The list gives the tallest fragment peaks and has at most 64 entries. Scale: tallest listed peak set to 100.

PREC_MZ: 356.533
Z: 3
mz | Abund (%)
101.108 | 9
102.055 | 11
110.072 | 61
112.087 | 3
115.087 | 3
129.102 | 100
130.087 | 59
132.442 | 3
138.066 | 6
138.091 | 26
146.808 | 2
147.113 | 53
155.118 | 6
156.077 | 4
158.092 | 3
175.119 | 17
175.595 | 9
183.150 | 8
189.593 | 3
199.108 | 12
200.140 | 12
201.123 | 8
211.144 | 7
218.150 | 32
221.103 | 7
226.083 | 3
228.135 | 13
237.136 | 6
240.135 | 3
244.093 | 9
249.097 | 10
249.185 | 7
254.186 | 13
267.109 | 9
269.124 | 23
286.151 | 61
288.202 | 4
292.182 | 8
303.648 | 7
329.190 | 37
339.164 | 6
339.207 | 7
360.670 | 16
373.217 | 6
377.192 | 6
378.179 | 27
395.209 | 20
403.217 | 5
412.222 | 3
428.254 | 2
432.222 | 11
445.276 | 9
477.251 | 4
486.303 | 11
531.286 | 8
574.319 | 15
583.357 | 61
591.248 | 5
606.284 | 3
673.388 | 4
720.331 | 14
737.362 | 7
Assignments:
  147.113 y1+ +K
  218.150 y2+ +A
  445.276 y4+ +NL
  574.319 y5+ +E
  673.388 y6+ +V
  395.209 b3+ +KEH
  737.362 b6+ +VEN
  129.102 y1-H2O+
  130.087 y1-NH3+
  200.140 y2-H2O+
  201.123 y2-NH3+
  428.254 y4-NH3+
  240.135 b2-H2O+
  377.192 b3-H2O+
  378.179 b3-NH3+
  189.593 b3-NH3++
  477.251 b4-NH3+
  606.284 b5-NH3+
  303.648 b5-NH3++
  720.331 b6-NH3+
  360.670 b6-NH3++
  101.108 a1+
  102.055 imm(E)
  110.072 imm(H)
Call: KEHVENLAK
Estimated confidence: almost certain, 99%
Formula: C46H78N14O15
Intensity explained: 53%
Bonds covered: 6 of 8
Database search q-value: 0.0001
Measured neutral mass: 1066.577 Da

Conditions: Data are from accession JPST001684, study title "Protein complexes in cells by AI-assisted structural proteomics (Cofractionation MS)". Origin (species): Bacillus subtilis subsp. subtilis str. 168. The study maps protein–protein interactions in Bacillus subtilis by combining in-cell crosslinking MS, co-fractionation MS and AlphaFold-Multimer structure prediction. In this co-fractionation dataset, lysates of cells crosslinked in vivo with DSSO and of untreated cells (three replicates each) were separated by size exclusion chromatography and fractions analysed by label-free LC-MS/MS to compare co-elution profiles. Proteolysis was carried out with trypsin. The instrument in this experiment was Q Exactive.